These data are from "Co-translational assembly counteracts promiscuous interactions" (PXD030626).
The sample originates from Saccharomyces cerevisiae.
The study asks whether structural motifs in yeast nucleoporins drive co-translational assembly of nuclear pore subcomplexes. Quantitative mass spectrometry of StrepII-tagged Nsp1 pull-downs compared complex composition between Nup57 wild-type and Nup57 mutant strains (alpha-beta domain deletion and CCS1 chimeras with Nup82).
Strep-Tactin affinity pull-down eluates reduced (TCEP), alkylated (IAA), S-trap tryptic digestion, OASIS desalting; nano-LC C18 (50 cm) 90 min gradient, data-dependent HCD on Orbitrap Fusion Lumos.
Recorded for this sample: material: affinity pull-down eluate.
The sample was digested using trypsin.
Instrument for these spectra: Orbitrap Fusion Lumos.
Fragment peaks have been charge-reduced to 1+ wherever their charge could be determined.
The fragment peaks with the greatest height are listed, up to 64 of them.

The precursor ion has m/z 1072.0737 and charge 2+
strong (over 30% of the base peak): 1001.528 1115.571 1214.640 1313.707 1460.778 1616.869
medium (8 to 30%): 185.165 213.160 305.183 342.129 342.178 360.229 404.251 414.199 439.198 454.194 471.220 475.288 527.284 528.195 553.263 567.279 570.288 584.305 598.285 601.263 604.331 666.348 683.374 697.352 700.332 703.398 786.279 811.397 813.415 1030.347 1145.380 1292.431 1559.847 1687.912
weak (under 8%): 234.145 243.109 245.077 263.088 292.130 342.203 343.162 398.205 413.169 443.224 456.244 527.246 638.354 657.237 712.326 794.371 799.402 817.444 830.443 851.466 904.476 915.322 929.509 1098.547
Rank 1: IVENAGVFVVNPSNVEAVASK [99%]
Calculated monoisotopic mass: 2142.1321 Da; Matched intensity: 73%; Cleavages seen: 18 of 20; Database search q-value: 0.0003; Protein: Transcription elongation factor SPT5 (SPT5, P27692); Location: 738-758; Species: Saccharomyces cerevisiae; Observed mass: 2142.133 Da; Residues whose order the peaks leave open: I1-V2, S20-K21
Ions assigned:
a2 185.165
b2 213.160
y2 234.145
NAG internal 243.109
y3 305.183
NAGV internal 342.178
b3 342.203
VEN internal 343.162
VNPS internal 398.205
y4 404.251
VENA internal 414.199
b4 456.244
y5 475.288
PSNVE internal 527.246
b5 527.284
b6-NH3 567.279
b6 584.305
PSNVEA internal 598.285
y6 604.331
b7-NH3 666.348
b7 683.374
y7 703.398
b8-NH3 813.415
y8 817.444
b8 830.443
y9 904.476
b9 929.509
y10 1001.528
y11-NH3 1098.547
y11 1115.571
y12 1214.640
y13 1313.707
y14 1460.778
y15 1559.847
y16 1616.869
y17 1687.912